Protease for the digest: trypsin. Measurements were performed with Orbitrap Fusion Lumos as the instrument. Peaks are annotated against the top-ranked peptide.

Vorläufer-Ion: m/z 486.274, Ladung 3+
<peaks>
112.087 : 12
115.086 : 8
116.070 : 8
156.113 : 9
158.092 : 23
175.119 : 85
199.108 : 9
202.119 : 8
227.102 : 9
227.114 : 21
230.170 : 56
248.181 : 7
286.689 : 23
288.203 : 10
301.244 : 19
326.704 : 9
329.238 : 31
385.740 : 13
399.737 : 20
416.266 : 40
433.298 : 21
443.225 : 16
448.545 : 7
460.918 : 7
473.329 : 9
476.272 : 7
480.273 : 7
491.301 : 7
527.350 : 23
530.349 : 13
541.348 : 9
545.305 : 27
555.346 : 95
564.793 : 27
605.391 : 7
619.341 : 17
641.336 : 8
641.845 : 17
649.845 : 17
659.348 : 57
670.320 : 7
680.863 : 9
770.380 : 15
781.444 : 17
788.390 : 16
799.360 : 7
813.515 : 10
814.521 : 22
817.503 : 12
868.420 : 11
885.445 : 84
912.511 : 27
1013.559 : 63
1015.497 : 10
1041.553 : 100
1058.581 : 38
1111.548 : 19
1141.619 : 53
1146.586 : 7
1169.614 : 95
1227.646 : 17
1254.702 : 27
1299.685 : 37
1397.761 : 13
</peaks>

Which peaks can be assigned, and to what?
175.119 [y1 +R] | 288.203 [y2 +L] | 545.305 [y4 +EQ] | 659.348 [y5 +N] | 788.390 [y6 +E] | 885.445 [y7 +P] | 443.225 [y7(2+)] | 564.793 [y9(2+) +SR] | 329.238 [b1 +[TMT6plex]-V] | 416.266 [b2 +S] | 286.689 [b3(2+) +R] | 399.737 [b5(2+) +PE] | 912.511 [b6 +N] | 1041.553 [b7 +E] | 1169.614 [b8 +Q] | 641.845 [b9(2+) +L] | 158.092 [y1-NH3] | 641.336 [y5-H2O] | 770.380 [y6-H2O] | 868.420 [y7-NH3] | 1111.548 [y9-NH3] | 555.346 [b3-NH3] | 326.704 [b4-NH3(2+)] | 781.444 [b5-NH3] | 301.244 [a1] | 1013.559 [a7] | 1141.619 [a8] | 480.273 [parent-H2O(3+)] | 199.108 [int. PE-CO] | 227.102 [int. PE] | 112.087 [imm(R-NH3)] | 230.170 [tag ion]

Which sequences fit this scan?
[TMT6plex]-VSRPENEQLR
Confidence in the match: confident